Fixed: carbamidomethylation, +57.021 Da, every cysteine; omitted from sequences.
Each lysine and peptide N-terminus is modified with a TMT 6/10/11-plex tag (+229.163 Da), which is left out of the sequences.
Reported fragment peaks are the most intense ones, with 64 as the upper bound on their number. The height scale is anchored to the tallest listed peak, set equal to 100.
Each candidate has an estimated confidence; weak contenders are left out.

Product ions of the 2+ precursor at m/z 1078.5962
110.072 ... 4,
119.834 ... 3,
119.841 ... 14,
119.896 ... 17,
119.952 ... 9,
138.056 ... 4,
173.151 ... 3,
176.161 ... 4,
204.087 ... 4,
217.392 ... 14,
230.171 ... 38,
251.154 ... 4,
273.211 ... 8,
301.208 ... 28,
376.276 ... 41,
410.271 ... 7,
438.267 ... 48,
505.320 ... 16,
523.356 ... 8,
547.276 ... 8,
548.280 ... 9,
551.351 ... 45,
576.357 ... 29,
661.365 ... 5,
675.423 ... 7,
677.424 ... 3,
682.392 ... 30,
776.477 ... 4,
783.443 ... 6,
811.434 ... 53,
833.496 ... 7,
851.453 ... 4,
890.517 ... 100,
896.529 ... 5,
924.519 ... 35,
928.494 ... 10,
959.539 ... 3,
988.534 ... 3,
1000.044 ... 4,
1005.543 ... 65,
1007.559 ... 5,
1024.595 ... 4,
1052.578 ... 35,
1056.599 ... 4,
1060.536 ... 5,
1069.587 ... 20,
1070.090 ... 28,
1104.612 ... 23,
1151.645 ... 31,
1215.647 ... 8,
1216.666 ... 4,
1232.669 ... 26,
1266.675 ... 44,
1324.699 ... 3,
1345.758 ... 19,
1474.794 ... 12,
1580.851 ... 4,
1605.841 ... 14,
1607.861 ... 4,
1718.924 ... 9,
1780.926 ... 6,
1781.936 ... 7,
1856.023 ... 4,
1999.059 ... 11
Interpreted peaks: 376.276 (y1), 505.320 (y2), 576.357 (y3), 675.423 (y4), 776.477 (y5), 833.496 (y6), 890.517 (y7), 1005.543 (y8), 1104.612 (y9), 1232.669 (y10), 1345.758 (y11), 1474.794 (y12), 1605.841 (y13), 1718.924 (y14), 928.494 (y15^2), 301.208 (b1), 438.267 (b2), 551.351 (b3), 682.392 (b4), 811.434 (b5), 924.519 (b6), 1052.578 (b7), 1151.645 (b8), 1266.675 (b9), 1780.926 (b15), 1215.647 (y10-NH3), 851.453 (y14-NH3^2), 273.211 (a1), 410.271 (a2), 523.356 (a3), 783.443 (a5), 896.529 (a6), 1069.587 (precursor-H2O^2), 1070.090 (precursor-NH3^2), 110.072 (imm. H), 230.171 (cleaved tag), 1781.936 (b15 13C)
Likeliest peptide: AHLMEIQVN[Deamidated]GGTVAEK 99%
Mods: deamidation on N9 | Elemental formula: C88[13C]8H160N22[15N]2O29S | Precursor error: +3.0 ppm | Explained intensity: 85% | Bonds covered: 15 of 15 | Residues whose order the peaks leave open: none

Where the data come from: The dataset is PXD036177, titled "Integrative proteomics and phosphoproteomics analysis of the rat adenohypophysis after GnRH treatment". The sample was taken from Rattus norvegicus. Sample details: material: adenohypophysis; multiplexed conditions: negative control and GnRH (gonadorelin) treated. For digestion, trypsin was used. Spectra from Q Exactive HF, fragmentation method HCD.